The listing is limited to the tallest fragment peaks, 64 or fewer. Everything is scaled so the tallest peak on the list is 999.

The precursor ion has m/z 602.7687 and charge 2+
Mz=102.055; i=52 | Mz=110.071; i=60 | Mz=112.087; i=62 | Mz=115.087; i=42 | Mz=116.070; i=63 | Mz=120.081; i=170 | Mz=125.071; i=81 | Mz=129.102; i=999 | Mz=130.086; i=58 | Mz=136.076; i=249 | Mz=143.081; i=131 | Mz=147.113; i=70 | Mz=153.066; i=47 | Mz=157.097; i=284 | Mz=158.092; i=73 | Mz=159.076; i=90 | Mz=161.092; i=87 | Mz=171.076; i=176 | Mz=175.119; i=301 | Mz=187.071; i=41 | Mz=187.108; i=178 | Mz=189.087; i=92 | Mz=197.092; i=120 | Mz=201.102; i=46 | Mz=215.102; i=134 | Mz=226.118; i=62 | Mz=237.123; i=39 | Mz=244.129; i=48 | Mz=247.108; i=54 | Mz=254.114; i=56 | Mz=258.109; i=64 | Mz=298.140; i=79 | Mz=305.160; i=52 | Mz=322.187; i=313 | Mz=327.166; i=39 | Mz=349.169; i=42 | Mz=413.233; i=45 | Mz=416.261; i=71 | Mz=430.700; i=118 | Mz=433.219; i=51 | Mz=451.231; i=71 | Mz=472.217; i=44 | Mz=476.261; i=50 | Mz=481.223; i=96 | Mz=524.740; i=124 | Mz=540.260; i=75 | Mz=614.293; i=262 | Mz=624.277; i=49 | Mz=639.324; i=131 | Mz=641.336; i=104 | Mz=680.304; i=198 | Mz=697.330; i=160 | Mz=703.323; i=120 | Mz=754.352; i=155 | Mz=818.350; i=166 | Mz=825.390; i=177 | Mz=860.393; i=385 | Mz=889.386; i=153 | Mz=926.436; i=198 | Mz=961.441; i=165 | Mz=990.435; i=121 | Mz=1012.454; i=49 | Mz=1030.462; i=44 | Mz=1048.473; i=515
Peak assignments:
175.119	y1 +R
322.187	y2 +F
540.260	y4 +AM[Oxidation]
703.323	y5 +Y
818.350	y6 +D
889.386	y7 +A
990.435	y8 +T
215.102	b2 +[Delta:H(2)C(2)]-TS
158.092	y1-NH3
305.160	y2-NH3
476.261	y4-CH4SO
639.324	y5-CH4SO
754.352	y6-CH4SO
825.390	y7-CH4SO
926.436	y8-CH4SO
197.092	b2-H2O
298.140	b3-H2O
187.108	a2
112.087	imm R-NH3
120.081	imm F
136.076	imm Y
Sequence: [Delta:H(2)C(2)]-TSTADYAM[Oxidation]FR (confidence 80%)
Neutral mass: 1203.523 Da

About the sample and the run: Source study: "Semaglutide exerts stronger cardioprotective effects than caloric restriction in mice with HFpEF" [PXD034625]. Sample origin: Mus musculus. The digestion used trypsin. Spectra were acquired by HCD fragmentation.